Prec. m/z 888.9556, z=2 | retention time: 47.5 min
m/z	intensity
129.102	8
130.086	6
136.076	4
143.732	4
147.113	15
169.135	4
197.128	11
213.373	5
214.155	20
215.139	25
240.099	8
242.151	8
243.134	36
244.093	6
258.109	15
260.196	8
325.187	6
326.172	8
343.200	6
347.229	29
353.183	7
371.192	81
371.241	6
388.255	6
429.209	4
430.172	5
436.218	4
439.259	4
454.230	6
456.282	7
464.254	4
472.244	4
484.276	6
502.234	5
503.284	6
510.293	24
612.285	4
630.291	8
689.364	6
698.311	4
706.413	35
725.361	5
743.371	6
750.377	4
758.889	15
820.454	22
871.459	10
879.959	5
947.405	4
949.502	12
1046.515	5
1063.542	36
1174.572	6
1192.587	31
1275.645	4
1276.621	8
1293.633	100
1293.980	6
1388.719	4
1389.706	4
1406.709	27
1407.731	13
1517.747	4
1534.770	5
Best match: IEQITENENPVYSIK [99%]
Modified residues: none; Chemical formula: C78H125N19O28; Monoisotopic mass: 1775.8941 Da; Residues the ladder does not order: I1-E2, P10-V11
Identified fragments:
  129.102 y1-H2O
  130.086 y1-NH3
  136.076 imm(Y)
  147.113 y1
  169.135 int. PV-CO
  197.128 int. PV
  214.155 int. QI-CO
  215.139 a2
  240.099 int. EQ-H2O
  242.151 int. QI
  243.134 b2
  244.093 int. EN
  258.109 int. EQ
  260.196 y2
  343.200 a3
  347.229 y3
  353.183 b3-H2O
  371.192 b3
  456.282 a4
  484.276 b4
  510.293 y4
  706.413 y6
  758.889 y13-H2O²⁺
  820.454 y7
  949.502 y8
  1046.515 y9-NH3
  1063.542 y9
  1174.572 y10-H2O
  1192.587 y10
  1293.633 y11
  1406.709 y12
  1517.747 y13-NH3
  1534.770 y13

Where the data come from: Derived from Maribacter sp. MAR_2009_72. Cells pelleted, bead-beating lysis, short SDS-PAGE run, in-gel trypsin digestion, C18 desalting; EASY-nLC 1200 with self-packed C18 column, 85 min gradient, Q Exactive HF data-dependent top 15 acquisition, label-free quantification. Conditions of this sample: strain: MAR_2009_72 (DSM 29384); material: cells; medium: HaHa_100V with 0.3 g/L casamino acids; treatment: galactose; dose: 2 g/L; time: harvest at OD600 0.25. Cleaved with trypsin. Acquisition: HCD on Q Exactive HF.